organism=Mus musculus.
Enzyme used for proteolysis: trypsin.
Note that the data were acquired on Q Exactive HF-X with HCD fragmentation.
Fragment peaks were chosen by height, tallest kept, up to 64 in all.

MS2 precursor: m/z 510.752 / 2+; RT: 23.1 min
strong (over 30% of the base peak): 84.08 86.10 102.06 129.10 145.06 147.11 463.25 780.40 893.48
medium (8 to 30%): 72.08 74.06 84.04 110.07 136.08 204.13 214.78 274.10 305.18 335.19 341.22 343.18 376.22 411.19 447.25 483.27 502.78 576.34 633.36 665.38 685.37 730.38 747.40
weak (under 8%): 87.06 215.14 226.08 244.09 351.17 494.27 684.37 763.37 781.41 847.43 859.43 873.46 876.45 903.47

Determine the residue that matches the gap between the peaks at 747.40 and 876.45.
The peaks are 129.05 apart, matching glutamate (E) with residue mass 129.04.

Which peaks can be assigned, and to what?
147.11: y1, 204.13: y2, 305.18: y3, 376.22: y4, 463.25: y5, 576.34: y6, 633.36: y7, 747.40: y8, 876.45: y9, 145.06: b2, 274.10: b3, 129.10: y1-H2O, 730.38: y8-NH3, 74.06: imm. T, 84.04: imm. E-H2O, 84.08: imm. K-NH3, 86.10: imm. L/I, 87.06: imm. N, 102.06: imm. E

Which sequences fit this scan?
SGENGLSATGK [almost certain]

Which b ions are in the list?
b2 and b3.

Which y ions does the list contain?
y1, y2, y3, y4, y5, y6, y7, y8 and y9.

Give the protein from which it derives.
Breast cancer type 1 susceptibility protein homolog (Brca1, P48754), residues 943 to 953.